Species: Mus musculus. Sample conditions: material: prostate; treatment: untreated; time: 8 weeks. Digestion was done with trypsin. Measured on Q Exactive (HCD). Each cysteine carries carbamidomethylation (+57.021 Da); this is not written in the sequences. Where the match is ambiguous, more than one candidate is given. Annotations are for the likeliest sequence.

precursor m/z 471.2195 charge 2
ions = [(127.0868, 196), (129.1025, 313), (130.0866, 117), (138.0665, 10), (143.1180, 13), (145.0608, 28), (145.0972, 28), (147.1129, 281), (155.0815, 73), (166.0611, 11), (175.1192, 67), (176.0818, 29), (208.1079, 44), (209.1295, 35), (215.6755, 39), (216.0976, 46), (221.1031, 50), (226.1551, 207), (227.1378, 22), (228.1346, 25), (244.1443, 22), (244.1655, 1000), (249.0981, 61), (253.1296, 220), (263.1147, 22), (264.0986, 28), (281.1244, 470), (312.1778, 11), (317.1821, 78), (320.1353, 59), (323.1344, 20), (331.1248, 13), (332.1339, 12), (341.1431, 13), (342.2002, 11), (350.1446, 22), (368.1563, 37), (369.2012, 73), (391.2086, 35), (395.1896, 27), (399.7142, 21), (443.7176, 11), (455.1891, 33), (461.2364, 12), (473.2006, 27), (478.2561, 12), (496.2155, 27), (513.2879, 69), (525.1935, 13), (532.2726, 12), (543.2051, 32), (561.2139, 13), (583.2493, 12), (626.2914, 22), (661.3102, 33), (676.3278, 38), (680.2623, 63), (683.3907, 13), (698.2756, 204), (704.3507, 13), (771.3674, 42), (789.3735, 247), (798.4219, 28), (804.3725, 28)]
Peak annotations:
- 147.1129: y1 +K
- 244.1655: y2 +P
- 661.3102: y6
- 804.3725: y7 +E[Methyl]
- 281.1244: b2 +HE[Methyl]
- 368.1563: b3 +S
- 496.2155: b4 +Q
- 583.2493: b5 +S
- 698.2756: b6 +D
- 129.1025: y1-H2O
- 130.0866: y1-NH3
- 226.1551: y2-H2O
- 227.1378: y2-NH3
- 263.1147: b2-H2O
- 350.1446: b3-H2O
- 680.2623: b6-H2O
- 253.1296: a2
- 216.0976: int(SQ)
- 331.1248: int(QSD)
Call: HE[Methyl]SQSDPK [90%]
Modifications: methylation on E2 | Precursor error: -0.6 ppm | Intensity explained: 64% | Bond coverage: 7 of 7 | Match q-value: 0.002 | Measured neutral mass: 940.424 Da | Residues whose order the peaks leave open: none